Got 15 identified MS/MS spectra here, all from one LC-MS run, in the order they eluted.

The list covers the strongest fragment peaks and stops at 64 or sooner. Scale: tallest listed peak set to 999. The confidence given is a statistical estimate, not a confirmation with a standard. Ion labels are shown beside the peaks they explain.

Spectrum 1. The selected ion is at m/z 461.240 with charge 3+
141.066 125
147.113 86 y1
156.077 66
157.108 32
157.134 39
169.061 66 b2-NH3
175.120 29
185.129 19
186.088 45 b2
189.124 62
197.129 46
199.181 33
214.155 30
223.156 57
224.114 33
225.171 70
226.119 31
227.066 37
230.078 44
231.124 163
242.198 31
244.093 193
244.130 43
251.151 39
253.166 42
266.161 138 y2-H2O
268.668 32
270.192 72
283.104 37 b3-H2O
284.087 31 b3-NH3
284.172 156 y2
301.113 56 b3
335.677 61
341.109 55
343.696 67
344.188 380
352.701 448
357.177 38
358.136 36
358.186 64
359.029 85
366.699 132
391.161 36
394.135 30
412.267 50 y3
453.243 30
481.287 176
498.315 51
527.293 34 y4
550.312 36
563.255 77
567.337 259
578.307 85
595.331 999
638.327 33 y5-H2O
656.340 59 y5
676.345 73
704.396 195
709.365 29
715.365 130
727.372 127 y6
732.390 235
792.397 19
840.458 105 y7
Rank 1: ANDQILAEDKHK (90%)
PTMs: none; Share of listed intensity explained: 16%; Cleavages seen: 9 of 11

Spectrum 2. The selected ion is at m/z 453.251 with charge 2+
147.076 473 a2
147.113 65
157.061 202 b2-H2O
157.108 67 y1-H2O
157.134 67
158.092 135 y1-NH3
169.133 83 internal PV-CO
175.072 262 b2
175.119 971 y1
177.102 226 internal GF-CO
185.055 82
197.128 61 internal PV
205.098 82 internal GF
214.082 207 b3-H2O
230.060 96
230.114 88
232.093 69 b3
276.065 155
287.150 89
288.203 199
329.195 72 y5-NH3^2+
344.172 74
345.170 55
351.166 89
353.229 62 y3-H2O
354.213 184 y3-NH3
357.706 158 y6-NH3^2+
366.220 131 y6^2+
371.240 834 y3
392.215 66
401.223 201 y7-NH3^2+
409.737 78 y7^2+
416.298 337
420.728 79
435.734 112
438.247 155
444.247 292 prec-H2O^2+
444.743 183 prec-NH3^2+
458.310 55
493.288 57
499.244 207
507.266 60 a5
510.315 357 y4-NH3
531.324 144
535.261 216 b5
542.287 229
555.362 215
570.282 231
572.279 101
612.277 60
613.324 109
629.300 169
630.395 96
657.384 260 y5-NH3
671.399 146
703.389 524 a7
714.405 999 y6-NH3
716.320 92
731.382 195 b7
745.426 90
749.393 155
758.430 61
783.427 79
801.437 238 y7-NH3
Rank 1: SSGFRPVR (98%)
PTMs: none; Share of listed intensity explained: 66%; Cleavages seen: 5 of 7; Protein: protein-glutamine gamma-glutamyltransferase (TGM3, F6YMM5)
Likely co-fragmented peptide: C[Carbamidomethyl]DVDIRK/2 at m/z 453.23, with 147.113 y1; 276.065 b2; 416.298 y3; 531.324 y4; 630.395 y5; 745.426 y6

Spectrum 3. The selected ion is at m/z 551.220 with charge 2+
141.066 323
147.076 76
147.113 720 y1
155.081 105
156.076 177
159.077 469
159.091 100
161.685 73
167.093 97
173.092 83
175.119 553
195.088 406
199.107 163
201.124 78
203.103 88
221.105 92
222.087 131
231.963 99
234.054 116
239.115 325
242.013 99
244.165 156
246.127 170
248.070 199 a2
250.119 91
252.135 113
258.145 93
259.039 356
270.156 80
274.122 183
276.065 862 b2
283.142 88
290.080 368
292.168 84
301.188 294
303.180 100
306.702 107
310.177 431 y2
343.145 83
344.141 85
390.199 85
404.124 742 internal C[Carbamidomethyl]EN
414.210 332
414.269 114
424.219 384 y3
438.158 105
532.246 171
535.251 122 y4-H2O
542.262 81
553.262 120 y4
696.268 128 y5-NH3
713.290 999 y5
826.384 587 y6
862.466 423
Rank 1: DC[Carbamidomethyl]IC[Carbamidomethyl]ENYK (99%)
PTMs: carbamidomethylation on C2 and carbamidomethylation on C4; Share of listed intensity explained: 42%; Cleavages seen: 6 of 7; Protein: Epithelial cell adhesion molecule (EPCAM, F6R6Z6)

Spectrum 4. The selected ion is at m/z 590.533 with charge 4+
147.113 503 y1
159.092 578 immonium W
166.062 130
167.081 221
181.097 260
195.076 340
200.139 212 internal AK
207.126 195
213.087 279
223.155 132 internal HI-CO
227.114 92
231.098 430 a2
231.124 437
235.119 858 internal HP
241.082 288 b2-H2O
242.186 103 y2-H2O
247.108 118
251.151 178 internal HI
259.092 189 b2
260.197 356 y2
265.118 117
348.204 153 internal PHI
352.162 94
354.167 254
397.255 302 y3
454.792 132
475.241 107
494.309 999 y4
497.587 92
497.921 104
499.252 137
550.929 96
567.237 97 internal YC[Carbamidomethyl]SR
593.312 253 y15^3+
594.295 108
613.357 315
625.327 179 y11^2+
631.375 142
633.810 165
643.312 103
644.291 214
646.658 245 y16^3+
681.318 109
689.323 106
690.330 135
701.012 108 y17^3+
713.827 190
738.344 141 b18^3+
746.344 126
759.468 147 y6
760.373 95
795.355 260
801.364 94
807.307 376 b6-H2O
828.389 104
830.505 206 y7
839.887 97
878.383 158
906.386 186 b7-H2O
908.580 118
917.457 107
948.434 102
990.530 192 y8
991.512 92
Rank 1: EEYC[Carbamidomethyl]SRVWGTTC[Carbamidomethyl]AKHPHIK (99%)
PTMs: carbamidomethylation on C4 and carbamidomethylation on C12; Share of listed intensity explained: 55%; Cleavages seen: 11 of 18; Protein: 3'-phosphoadenosine 5'-phosphosulfate synthase 2 (PAPSS2, A0A3Q2HJZ9)

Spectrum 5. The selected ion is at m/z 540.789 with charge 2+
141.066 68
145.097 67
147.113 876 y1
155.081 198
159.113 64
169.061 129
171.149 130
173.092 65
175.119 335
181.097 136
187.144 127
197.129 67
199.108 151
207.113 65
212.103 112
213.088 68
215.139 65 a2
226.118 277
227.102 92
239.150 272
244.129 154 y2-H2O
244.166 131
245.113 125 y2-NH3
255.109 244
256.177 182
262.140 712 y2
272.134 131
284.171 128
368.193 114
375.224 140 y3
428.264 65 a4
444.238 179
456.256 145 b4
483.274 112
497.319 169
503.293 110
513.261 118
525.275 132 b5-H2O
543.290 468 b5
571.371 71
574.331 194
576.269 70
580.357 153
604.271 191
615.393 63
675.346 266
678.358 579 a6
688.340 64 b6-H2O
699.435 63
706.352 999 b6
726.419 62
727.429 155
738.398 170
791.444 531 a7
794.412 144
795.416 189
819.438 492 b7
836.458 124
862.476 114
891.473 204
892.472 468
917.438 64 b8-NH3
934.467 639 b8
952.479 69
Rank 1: ELGRSYIDK (99%)
PTMs: none; Share of listed intensity explained: 48%; Cleavages seen: 5 of 8; Protein: Synaptotagmin-5 (SYT5, A0A9L0T9V6)

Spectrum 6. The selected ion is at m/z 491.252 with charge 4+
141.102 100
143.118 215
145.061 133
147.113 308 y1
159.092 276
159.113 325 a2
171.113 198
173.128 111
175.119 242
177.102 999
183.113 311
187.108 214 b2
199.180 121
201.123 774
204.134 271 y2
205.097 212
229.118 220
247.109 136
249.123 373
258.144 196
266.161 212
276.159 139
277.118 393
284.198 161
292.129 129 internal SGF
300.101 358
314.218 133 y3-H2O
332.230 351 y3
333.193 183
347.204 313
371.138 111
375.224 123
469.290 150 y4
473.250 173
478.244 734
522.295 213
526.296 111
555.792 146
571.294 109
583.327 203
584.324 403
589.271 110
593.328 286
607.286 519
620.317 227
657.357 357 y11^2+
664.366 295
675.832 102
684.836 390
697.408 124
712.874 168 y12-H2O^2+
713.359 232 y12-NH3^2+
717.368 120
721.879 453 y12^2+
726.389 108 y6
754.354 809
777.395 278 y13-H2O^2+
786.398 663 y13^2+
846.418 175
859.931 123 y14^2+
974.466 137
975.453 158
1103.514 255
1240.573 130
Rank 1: VSGFEEFNRAVEQHKGK (99%)
PTMs: none; Share of listed intensity explained: 25%; Cleavages seen: 10 of 16; Protein: Thioredoxin domain-containing protein 17 (TXNDC17, A0A9L0RY71)
Likely co-fragmented peptide: EGMAAFVEK/2 at m/z 491.24, with 375.224 y3; 522.295 y4; 593.328 y5; 664.366 y6

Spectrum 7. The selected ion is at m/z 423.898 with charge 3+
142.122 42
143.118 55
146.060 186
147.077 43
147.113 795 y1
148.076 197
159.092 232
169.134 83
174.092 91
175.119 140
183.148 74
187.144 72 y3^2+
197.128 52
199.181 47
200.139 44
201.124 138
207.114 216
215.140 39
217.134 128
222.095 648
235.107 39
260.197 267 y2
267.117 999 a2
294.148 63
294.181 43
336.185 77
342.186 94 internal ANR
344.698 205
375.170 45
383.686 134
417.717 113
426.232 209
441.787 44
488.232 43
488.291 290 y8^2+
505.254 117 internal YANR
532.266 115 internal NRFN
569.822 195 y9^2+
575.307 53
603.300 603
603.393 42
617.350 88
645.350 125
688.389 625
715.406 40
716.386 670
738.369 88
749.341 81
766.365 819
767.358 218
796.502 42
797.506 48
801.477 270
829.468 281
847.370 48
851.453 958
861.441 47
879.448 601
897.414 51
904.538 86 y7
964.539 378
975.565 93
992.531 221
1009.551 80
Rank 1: MYANRFNLLK (99%)
PTMs: none; Share of listed intensity explained: 23%; Cleavages seen: 6 of 9; Protein: Dimethylaniline monooxygenase [N-oxide-forming] (FMO1, A0A3Q2H2F7)

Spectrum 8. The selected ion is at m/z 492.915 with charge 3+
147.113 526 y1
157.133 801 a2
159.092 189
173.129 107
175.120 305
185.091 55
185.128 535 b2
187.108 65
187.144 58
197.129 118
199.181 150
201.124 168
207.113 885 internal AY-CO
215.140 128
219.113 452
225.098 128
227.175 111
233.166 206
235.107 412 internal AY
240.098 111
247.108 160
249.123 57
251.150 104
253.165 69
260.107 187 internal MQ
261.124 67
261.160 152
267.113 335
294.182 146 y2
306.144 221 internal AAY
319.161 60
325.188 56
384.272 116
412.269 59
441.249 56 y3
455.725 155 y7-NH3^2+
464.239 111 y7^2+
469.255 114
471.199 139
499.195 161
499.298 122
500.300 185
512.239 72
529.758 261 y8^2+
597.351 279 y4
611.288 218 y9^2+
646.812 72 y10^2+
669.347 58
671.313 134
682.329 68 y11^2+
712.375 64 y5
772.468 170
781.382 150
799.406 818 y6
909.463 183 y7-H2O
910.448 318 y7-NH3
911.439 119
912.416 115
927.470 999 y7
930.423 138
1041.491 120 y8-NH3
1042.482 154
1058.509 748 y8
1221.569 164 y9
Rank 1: IAAYMQSDRFFK (99%)
PTMs: none; Share of listed intensity explained: 61%; Cleavages seen: 11 of 11

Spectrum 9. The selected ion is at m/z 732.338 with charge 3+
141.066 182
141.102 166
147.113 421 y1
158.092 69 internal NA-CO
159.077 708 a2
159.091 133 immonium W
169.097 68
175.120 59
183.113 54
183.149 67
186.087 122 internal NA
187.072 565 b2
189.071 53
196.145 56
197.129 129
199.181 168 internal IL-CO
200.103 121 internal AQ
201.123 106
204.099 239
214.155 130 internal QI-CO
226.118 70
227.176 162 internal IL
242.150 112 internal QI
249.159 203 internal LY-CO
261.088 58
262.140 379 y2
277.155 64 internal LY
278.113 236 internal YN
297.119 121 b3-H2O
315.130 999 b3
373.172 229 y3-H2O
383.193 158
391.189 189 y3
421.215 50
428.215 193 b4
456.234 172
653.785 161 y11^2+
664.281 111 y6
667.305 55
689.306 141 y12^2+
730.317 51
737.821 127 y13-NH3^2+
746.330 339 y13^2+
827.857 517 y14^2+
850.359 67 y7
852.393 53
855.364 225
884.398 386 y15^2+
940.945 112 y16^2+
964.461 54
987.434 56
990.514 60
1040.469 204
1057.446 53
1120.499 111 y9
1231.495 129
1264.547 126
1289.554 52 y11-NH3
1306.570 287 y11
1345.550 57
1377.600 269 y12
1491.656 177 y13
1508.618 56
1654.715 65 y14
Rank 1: DAQILYNAGENRWGTDEDK (99%)
PTMs: none; Share of listed intensity explained: 74%; Cleavages seen: 13 of 18

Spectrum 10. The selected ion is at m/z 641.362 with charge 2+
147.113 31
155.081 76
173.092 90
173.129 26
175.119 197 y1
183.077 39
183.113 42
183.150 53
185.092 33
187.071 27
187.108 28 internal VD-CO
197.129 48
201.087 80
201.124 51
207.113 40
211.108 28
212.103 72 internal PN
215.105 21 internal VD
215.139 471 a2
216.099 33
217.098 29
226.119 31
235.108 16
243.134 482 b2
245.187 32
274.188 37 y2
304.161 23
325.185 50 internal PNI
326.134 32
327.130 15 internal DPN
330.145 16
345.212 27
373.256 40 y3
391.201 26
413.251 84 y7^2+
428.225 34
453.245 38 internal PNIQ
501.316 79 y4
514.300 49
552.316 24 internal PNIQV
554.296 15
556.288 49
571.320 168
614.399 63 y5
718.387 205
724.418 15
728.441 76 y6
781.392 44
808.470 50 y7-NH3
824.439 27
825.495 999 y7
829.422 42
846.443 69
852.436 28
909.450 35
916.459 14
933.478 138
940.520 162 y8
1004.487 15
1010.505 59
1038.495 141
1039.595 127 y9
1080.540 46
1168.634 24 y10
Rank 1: LEVDPNIQVVR (99%)
PTMs: none; Share of listed intensity explained: 60%; Cleavages seen: 10 of 10; Protein: Keratin, type II cytoskeletal 8 (KRT8, A0A5F5PVN6)

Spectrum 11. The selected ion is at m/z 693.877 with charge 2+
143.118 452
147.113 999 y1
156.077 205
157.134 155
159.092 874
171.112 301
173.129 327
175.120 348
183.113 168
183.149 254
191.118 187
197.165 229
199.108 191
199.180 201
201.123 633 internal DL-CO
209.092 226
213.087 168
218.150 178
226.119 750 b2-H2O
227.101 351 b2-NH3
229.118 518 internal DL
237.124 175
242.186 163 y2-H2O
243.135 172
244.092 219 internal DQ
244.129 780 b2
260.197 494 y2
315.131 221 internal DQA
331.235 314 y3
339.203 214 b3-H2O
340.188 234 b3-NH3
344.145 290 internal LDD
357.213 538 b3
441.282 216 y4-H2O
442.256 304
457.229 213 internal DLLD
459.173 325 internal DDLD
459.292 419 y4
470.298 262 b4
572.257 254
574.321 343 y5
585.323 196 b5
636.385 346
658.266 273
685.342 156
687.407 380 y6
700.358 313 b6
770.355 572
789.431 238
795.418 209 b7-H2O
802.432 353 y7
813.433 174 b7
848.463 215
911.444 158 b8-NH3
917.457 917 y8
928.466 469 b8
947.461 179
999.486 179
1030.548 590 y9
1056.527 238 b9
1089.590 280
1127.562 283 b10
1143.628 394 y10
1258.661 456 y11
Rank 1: KDLLDDLDQALK (99%)
PTMs: none; Share of listed intensity explained: 64%; Cleavages seen: 11 of 11

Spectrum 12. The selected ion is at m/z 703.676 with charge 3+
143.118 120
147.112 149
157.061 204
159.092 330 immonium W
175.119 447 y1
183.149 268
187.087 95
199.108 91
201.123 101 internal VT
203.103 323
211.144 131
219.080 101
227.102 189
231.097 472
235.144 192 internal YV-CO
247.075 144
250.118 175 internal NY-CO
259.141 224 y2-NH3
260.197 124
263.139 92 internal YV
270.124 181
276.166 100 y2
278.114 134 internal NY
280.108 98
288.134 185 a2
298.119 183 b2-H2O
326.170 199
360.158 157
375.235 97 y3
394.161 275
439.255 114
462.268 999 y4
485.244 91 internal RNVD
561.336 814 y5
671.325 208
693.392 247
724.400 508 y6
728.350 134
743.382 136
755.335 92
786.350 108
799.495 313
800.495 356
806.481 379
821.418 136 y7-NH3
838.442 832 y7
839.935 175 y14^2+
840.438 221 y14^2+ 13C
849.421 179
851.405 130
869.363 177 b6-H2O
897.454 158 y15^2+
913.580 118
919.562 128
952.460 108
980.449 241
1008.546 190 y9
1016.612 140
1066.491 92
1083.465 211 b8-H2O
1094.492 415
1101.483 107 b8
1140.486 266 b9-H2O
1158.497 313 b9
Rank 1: EWDWRNVDGINYVSVTR (99%)
PTMs: none; Share of listed intensity explained: 52%; Cleavages seen: 11 of 16; Protein: Cathepsin Z (CTSZ, A0A9L0SA27)

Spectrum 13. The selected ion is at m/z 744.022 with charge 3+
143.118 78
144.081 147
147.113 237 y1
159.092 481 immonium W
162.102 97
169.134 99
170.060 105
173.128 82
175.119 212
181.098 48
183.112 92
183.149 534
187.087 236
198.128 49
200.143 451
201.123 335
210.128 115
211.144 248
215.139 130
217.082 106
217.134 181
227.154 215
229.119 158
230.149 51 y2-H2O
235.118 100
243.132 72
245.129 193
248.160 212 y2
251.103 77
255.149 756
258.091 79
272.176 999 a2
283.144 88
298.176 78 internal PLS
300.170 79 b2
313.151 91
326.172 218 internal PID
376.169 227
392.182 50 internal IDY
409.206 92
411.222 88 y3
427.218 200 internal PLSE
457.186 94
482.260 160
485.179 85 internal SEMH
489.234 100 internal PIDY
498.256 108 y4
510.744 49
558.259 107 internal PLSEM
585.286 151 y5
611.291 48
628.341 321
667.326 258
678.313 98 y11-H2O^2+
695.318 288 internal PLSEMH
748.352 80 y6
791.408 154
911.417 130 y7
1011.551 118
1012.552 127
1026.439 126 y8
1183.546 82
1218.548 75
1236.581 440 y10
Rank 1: WLPLSEMHPIDYYSSYTK (99%)
PTMs: none; Share of listed intensity explained: 39%; Cleavages seen: 10 of 17; Protein: Arylsulfatase K (ARSK, F6PQA7)

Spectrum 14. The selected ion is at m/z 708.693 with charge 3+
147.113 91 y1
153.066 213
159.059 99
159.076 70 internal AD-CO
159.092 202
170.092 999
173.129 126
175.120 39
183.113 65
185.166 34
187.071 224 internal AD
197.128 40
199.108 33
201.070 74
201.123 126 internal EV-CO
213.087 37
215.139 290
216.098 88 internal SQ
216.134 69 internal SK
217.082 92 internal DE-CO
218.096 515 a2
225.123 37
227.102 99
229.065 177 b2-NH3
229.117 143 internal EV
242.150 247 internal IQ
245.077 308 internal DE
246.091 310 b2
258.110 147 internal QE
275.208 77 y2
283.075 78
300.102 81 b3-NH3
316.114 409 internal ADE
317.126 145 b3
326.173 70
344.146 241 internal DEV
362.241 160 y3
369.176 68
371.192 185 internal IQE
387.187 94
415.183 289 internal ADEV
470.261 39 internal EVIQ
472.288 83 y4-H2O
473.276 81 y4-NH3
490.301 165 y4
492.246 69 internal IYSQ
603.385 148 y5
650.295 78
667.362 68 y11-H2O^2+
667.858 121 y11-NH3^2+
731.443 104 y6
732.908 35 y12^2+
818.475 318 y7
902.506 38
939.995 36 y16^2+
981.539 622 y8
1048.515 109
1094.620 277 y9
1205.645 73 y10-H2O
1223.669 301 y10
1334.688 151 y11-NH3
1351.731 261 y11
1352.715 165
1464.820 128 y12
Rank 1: NMADEVIQEIYSQIQSKK (99%)
PTMs: none; Share of listed intensity explained: 70%; Cleavages seen: 14 of 17; Protein: Transketolase (TKT, A0A9L0SW60)

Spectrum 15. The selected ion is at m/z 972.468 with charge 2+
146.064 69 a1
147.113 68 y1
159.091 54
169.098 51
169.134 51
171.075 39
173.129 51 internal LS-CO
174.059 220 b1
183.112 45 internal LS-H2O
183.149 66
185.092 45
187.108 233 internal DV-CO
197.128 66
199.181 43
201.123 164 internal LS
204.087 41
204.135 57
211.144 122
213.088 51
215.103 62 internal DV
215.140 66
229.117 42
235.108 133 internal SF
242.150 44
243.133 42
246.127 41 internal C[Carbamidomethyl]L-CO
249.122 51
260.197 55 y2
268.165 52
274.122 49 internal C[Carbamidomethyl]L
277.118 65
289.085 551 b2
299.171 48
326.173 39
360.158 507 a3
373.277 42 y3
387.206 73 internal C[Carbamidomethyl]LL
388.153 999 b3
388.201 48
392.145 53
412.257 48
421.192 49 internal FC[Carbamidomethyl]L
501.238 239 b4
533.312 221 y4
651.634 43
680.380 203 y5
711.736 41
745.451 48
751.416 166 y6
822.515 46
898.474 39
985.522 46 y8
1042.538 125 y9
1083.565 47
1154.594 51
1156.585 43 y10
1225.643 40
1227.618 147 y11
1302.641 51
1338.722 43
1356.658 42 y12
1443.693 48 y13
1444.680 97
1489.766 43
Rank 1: [Acetyl]-MDVLSEANGSFAFC[Carbamidomethyl]LLK (99%)
PTMs: acetylation on the N-terminus and carbamidomethylation on C14; Share of listed intensity explained: 71%; Cleavages seen: 15 of 16; Protein: Serpin B8 (SERPINB9, A0A9L0RGU0)

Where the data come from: Sample: Equus caballus. The study examines systemic proteome changes in early equine pregnancy by comparing blood plasma from pregnant and non-pregnant Thoroughbred mares at day 14 after ovulation. Plasma results were aligned with proteomes of uterine fluid (histotroph) and conceptus yolk sac fluid from 14-day pregnant mares. Protease for the digest: trypsin. Fragment ions were generated by HCD.